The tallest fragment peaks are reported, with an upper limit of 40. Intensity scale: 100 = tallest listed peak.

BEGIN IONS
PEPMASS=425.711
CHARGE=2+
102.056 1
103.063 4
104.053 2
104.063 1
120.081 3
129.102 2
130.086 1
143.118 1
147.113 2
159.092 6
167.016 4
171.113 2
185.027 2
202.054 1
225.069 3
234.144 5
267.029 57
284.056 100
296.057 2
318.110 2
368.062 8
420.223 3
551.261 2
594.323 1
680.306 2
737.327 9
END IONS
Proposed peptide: LGEMWSK
Estimated confidence: almost certain
Mods: none | Matched intensity: 17% | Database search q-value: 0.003 | Protein's organism: Danio rerio
Peak assignments: y_6 (737.327) | imm(W) (159.092) | y_2 (234.144) | y_3 (420.223) | y_1-18 (129.102) | y_1 (147.113) | y_4 (551.261) | b_2 (171.113) | y_5 (680.306) | imm(M) (104.053) | imm(E) (102.056) | a_2 (143.118) | y_1-17 (130.086)

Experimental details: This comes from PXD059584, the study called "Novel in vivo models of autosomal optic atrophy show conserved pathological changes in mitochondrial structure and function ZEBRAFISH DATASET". Derived from Danio rerio. Conditions of this sample: material: larval heads. Digestion enzyme: trypsin. Analysis was carried out on Q Exactive. The peak lists were processed by MaxQuant, which moves fragments of known charge to their 1+ m/z.